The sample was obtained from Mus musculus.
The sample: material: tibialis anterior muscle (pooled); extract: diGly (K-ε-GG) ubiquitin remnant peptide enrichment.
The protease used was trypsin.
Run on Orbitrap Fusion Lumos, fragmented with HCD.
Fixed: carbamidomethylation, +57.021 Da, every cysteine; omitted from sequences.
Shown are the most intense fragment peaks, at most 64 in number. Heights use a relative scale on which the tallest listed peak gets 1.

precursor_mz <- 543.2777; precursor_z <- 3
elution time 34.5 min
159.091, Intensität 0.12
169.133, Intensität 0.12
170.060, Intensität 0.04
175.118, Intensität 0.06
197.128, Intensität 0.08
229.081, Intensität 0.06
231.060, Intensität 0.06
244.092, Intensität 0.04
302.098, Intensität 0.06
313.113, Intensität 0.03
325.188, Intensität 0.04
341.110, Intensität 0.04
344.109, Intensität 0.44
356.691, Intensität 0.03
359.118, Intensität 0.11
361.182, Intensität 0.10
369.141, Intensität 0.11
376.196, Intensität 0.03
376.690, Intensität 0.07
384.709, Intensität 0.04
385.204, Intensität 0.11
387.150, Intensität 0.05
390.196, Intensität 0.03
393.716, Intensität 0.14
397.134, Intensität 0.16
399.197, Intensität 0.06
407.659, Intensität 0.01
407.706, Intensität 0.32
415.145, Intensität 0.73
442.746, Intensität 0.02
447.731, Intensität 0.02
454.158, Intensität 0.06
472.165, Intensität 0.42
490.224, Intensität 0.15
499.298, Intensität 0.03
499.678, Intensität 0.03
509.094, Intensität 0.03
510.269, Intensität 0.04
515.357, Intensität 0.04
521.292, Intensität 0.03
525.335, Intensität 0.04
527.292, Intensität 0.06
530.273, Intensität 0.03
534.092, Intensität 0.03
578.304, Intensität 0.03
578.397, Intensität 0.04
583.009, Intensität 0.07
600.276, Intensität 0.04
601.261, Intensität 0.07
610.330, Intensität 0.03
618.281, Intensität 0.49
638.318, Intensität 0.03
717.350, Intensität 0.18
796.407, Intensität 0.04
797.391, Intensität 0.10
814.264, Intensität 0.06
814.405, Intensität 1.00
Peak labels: {"814.405": "precursor^2+", "618.281": "y5", "407.706": "b6^2+", "717.350": "y6", "490.224": "y4", "169.133": "internal-PV-CO", "159.091": "imm W", "797.391": "b6-NH3", "361.182": "y3", "197.128": "internal-PV", "601.261": "y5-NH3", "527.292": "internal-K(gg)NGL", "399.197": "b6-NH3^2+", "175.118": "y1", "600.276": "y5-H2O", "796.407": "b6-H2O", "325.188": "internal-PVQ", "530.273": "b3", "447.731": "b7-NH3^2+"}
Candidates: {"WTK(gg)NGLPVQEGER": "99%"}
Formula: C70H110N22O23; Intensity explained: 47%; Bonds covered: 7 of 12; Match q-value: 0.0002; From protein: Myosin-binding protein C, slow-type (Mybpc1, A0A571BEN1); Protein positions: 451-463; Organism: Mus musculus; Stretches of unproven order: W1-K3, N4-L6, G11-E12